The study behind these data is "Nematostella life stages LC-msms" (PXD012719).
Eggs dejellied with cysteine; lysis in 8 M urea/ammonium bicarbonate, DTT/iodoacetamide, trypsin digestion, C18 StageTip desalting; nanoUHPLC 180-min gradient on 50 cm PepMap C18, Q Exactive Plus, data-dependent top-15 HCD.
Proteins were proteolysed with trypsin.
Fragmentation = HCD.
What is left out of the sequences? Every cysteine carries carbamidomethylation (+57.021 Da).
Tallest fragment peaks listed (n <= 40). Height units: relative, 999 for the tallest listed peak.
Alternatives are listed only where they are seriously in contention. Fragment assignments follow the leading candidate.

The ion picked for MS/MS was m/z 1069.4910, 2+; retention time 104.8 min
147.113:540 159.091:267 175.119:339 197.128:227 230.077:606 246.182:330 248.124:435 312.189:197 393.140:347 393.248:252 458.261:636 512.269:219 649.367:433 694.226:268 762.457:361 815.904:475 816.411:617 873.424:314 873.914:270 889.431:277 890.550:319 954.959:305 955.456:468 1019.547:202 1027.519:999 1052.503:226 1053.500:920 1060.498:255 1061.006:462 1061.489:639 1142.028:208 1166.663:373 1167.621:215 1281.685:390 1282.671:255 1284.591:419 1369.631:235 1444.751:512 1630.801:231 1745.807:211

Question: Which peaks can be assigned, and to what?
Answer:
| m/z | ion |
|---|---|
| 147.113 | y1 |
| 246.182 | y2 |
| 393.248 | y3 |
| 649.367 | y5 |
| 762.457 | y6 |
| 890.550 | y7 |
| 1166.663 | y9 |
| 1281.685 | y10 |
| 1444.751 | y11 |
| 1630.801 | y13 |
| 815.904 | y13++ |
| 1745.807 | y14 |
| 873.424 | y14++ |
| 954.959 | y15++ |
| 230.077 | b2 |
| 393.140 | b3 |
| 694.226 | b6 |
| 1060.498 | precursor-H2O++ |
| 816.411 | y13++ iso1 |
| 955.456 | y15++ iso1 |
| 1061.006 | precursor-H2O++ iso1 |

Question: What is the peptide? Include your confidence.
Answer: {"NDYDGEYDFEKIQQFVK": "99%"}

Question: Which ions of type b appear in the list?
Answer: b2, b3 and b6.

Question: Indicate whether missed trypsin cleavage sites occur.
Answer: 1 missed: after K11.

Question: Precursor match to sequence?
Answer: The m/z calculates to 1069.4893, so the error is +1.6 ppm.